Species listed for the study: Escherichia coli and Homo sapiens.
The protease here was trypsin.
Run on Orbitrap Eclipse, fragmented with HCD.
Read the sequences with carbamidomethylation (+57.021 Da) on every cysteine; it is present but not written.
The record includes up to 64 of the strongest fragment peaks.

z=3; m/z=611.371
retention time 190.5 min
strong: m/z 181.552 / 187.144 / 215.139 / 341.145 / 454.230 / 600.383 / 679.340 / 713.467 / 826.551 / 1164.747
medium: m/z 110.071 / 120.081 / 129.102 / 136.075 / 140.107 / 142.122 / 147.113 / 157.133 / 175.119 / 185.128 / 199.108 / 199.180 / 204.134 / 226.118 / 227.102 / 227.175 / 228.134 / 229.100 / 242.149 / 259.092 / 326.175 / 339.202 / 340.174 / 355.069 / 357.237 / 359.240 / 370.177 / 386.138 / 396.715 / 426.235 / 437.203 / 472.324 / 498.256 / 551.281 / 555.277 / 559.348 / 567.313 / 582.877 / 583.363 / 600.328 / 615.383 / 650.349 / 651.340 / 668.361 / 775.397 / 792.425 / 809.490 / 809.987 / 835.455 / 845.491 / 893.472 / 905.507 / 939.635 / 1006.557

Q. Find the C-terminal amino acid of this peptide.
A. It is arginine (R).

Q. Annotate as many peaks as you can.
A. 175.12 y1 | 359.24 y2 | 472.32 y3 | 600.38 y4 | 713.47 y5 | 357.24 y5^2 | 826.55 y6 | 939.64 y7 | 1164.75 y9 | 582.88 y9^2 | 809.49 y13^2 | 215.14 b2 | 555.28 b5 | 668.36 b6 | 893.47 b8 | 1006.56 b9 | 650.35 b6-H2O | 651.34 b6-NH3 | 187.14 a2 | 199.11 internal TP | 199.18 internal IL-CO | 226.12 internal PQ | 227.10 internal PE | 227.18 internal IL | 228.13 internal NL | 242.15 internal QI | 339.20 internal LPQ | 341.15 internal PEN | 454.23 internal PENL | 551.28 internal PENLP | 679.34 internal PENLPQ | 809.99 y13^2 13C

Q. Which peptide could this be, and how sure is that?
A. ITPENLPQILLQLK[+56.0262]R (0.90)